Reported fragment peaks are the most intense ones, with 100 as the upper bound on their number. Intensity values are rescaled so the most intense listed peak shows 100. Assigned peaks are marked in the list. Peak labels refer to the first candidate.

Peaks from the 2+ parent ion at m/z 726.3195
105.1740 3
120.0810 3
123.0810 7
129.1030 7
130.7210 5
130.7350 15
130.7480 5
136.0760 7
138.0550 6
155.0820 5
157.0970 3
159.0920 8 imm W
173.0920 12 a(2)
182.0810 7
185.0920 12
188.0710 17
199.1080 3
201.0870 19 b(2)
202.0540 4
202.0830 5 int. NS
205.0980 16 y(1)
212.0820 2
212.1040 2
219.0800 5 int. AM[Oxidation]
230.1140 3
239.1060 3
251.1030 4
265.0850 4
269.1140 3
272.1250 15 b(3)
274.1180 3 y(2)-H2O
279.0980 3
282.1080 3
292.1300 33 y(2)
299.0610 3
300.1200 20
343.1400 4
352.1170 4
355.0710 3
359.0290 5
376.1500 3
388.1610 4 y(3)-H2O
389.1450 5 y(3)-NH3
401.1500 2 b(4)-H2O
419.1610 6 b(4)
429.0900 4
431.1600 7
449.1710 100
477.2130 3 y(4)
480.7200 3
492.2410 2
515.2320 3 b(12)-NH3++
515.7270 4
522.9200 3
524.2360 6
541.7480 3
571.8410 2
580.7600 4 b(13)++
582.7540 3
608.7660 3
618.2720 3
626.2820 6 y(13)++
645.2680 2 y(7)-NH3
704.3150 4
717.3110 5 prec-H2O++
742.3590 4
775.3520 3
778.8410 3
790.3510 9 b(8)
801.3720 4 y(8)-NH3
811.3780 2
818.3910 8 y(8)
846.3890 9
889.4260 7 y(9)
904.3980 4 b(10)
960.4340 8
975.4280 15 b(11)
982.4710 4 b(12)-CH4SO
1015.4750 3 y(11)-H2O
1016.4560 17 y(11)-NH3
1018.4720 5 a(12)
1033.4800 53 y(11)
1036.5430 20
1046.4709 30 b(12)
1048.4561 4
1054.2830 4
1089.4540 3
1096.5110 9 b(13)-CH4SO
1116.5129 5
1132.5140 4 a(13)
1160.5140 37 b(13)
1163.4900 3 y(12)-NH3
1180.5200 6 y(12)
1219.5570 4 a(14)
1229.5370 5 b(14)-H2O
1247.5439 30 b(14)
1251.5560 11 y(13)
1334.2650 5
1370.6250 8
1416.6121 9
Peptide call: AEAM[Oxidation]GSARGGAANSW [99%]
Chemical formula: C58H90N20O22S
Calculated monoisotopic mass: 1450.6259 Da
Precursor mass error: -1.0 ppm
Share of listed intensity explained: 51%
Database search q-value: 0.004
From protein: Apolipoprotein B receptor (APOBR, Q0VD83)
Protein positions: 969-983
Species: Homo sapiens
Precursor neutral mass: 1450.624 Da
Residues whose order the peaks leave open: A1-E2, G5-S6

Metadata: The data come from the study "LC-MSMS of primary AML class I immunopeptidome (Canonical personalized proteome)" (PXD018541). Origin (species): Homo sapiens. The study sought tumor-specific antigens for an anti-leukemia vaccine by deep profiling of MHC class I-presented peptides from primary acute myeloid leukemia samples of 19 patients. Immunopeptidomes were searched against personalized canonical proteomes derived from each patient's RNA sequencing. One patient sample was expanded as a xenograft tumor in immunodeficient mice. Conditions of this sample: material: xenograft tumor from NSG mouse; clinical group: acute myeloid leukemia; extract: MHC class I peptides. No digest: the peptides were measured without adding a protease. Instrument of acquisition: Q Exactive HF.